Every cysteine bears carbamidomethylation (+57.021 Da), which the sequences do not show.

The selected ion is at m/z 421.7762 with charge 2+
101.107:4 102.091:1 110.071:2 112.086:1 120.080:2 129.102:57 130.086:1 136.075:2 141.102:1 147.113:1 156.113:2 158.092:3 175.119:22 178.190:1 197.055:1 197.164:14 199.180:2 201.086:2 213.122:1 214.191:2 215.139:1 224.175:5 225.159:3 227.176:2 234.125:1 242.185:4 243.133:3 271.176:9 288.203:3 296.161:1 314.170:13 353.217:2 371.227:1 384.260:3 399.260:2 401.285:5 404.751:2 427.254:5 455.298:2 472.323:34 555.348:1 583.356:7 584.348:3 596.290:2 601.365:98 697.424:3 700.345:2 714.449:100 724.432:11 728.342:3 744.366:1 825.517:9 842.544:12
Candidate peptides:
1. KLEALIR [99%]
Precursor error: -0.8 ppm
Intensity explained: 75%
Bond coverage: 6 of 6
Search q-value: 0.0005
Neutral mass: 841.538 Da
Peak identities: 101.107 a1; 112.086 imm. R-17; 158.092 y1-17; 175.119 y1; 199.180 internal-LI-28; 201.086 internal-EA; 213.122 b4-17(2+); 214.191 a2; 215.139 internal-LE-28; 224.175 b2-18; 225.159 b2-17; 227.176 internal-LI; 242.185 b2; 243.133 internal-LE; 271.176 y2-17; 288.203 y2; 296.161 internal-LEA-18; 314.170 internal-LEA; 353.217 b3-18; 371.227 b3; 384.260 y3-17; 401.285 y3; 427.254 internal-LEAL; 455.298 y4-17; 472.323 y4; 555.348 b5; 583.356 y5-18; 601.365 y5; 697.424 y6-17; 714.449 y6; 842.544 parent

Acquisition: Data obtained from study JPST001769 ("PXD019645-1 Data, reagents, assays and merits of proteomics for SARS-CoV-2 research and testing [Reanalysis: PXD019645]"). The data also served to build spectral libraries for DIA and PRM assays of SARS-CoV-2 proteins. Protease used: trypsin. Which instrument? Orbitrap Fusion Lumos.